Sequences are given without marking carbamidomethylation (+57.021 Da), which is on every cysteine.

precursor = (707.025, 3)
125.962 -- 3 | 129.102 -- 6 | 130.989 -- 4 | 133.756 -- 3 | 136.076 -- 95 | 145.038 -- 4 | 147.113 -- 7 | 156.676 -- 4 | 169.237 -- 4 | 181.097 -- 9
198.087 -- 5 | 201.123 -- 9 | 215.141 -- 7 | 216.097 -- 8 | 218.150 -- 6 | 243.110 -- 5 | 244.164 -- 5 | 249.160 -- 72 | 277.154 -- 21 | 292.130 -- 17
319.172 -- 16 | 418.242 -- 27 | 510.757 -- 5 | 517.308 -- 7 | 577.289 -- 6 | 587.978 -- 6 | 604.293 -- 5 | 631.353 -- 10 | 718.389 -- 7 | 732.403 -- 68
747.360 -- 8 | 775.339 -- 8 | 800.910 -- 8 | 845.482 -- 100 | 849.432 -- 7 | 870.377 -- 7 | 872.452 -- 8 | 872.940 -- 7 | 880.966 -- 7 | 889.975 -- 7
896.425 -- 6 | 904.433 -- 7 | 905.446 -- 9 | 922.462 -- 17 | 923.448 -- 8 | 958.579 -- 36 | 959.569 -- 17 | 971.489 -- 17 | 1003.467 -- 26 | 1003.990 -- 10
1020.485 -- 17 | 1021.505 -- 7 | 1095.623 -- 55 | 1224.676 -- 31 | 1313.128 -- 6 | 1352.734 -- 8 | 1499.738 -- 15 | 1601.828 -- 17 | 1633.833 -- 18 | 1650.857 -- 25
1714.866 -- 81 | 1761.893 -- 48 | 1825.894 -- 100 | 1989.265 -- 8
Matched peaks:
y(3) +SGR: 319.172
y(4) +V: 418.242
y(5) +V: 517.308
y(6) +N: 631.353
y(7) +T: 732.403
y(8) +I: 845.482
y(9) +I: 958.579
y(10) +H: 1095.623
y(11) +E: 1224.676
y(12) +Q: 1352.734
y(13) +M[Oxidation]: 1499.738
y(14)^2 +T: 800.910
y(15) +N: 1714.866
b(2) +IY: 277.154
y(15)-CH4SO: 1650.857
y(15)-NH3^2: 849.432
y(16)-NH3: 1825.894
a(2): 249.160
int NT-H2O: 198.087
int IT: 215.141
int NT: 216.097
int QN: 243.110
int YQ: 292.130
Imm-Y: 136.076
Top candidate: IYQNTM[Oxidation]QEHIITNVVSGR
Estimated probability: 99%
Mods: oxidation on M6
Molecular formula: C90H147N27O30S
Calculated monoisotopic mass: 2118.0528 Da
Intensity explained: 68%
Bonds covered: 14 of 17
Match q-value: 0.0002
Precursor neutral mass: 2118.053 Da

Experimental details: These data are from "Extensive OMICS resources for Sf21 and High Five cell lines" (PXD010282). Species listed for the study: Spodoptera frugiperda and Trichoplusia ni. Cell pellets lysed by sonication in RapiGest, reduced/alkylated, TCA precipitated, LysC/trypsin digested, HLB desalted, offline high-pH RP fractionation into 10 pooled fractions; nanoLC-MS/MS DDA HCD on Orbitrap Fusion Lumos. The sample: strain: High Five; material: cells; extract: tryptic peptides, high pH reversed-phase prefractionated; method: MaxQuant Andromeda peak list, HCD FTMS. The digestion used trypsin. The peak lists were processed by MaxQuant, which moves fragments of known charge to their 1+ m/z.